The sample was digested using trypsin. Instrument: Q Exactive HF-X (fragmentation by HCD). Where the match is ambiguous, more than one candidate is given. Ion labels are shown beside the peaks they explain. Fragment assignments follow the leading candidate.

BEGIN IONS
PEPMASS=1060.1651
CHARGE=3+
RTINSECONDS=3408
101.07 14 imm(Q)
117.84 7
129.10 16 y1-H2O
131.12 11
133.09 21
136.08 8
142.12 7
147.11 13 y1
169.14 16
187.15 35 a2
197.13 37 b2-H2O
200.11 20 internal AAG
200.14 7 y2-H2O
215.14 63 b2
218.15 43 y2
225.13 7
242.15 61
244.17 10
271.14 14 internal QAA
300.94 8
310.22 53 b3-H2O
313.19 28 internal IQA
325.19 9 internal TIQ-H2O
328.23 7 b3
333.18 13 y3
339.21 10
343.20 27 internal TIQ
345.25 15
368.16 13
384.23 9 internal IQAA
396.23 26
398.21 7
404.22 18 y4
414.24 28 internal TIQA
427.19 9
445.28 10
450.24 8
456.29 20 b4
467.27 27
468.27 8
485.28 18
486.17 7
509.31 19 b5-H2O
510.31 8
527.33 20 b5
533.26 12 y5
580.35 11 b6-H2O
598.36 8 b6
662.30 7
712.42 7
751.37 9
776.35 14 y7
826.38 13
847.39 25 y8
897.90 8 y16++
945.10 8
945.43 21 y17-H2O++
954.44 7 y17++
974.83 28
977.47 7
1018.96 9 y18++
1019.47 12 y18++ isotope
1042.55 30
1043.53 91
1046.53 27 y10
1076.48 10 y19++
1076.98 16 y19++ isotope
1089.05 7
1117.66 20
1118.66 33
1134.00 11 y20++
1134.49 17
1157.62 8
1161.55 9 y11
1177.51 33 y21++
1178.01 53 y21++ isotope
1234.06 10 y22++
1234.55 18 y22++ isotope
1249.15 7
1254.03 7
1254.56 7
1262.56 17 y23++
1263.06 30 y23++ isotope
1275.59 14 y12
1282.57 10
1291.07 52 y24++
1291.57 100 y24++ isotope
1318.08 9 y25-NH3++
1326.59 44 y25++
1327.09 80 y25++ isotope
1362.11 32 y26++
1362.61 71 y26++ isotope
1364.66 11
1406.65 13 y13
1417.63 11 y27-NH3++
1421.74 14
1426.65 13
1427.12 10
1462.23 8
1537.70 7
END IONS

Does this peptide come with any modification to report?
No modification to report.

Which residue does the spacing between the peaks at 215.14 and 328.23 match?
Gap: 113.09 | Match: leucine or isoleucine (L/I) | Residue mass: 113.08

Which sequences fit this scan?
ITIQAAGGLSDDEIEQMMNDAKANEEADAK
Est. probability: 0.99
Other possibilities: none found